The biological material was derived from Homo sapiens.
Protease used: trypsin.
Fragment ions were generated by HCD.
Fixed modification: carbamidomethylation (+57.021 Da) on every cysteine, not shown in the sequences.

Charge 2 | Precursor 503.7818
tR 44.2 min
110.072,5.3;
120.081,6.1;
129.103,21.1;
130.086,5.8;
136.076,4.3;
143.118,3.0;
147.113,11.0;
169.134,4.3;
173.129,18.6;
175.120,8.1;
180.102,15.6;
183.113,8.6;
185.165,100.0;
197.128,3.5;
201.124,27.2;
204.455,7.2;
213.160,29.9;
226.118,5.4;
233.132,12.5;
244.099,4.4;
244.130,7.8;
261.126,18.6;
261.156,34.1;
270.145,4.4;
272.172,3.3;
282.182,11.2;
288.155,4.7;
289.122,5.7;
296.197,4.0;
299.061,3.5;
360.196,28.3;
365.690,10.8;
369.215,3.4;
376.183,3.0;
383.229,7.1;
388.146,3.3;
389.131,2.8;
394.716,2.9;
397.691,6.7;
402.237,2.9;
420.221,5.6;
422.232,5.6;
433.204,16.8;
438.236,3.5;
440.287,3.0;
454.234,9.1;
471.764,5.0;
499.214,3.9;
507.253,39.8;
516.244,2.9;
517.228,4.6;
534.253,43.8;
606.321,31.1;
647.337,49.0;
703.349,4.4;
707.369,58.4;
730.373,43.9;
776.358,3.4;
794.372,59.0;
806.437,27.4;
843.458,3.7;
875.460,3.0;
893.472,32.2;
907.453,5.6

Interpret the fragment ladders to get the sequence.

From precursor m/z 503.7818 and charge 2+, the neutral mass comes to 1005.549 Da.

y series | from C-terminus | start H2O + H+ (19.018):
y1 175.120: +156.102 = R
y 420.221: +245.101 = a gap that fits M + N (order open)
y 507.253: +87.032 = S
y 606.321: +99.068 = V
y 707.369: +101.048 = T
y 806.437: +99.068 = V
y 893.472: +87.035 = S
From the final y ion to the full peptide (MH+): 113.08 = L/I

From these steps alone: LSVTVS[245.101]R. Mass does not tell L from I, so L stands for either.

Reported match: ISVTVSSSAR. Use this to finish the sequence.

245.101 = SSA (calculated 245.101)
Calculated mass 1005.545 Da; observed 1005.549 Da.

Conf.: confident
Fragment ions: 173.129 is a2; 175.120 is y1; 183.113 is b2-H2O; 201.124 is b2; 270.145 is int. SVT-H2O; 282.182 is b3-H2O; 288.155 is int. SVT; 383.229 is b4-H2O; 394.716 is y8-H2O²⁺; 420.221 is y4; 438.236 is y9-H2O²⁺; 507.253 is y5; 606.321 is y6; 707.369 is y7; 806.437 is y8; 875.460 is y9-H2O; 893.472 is y9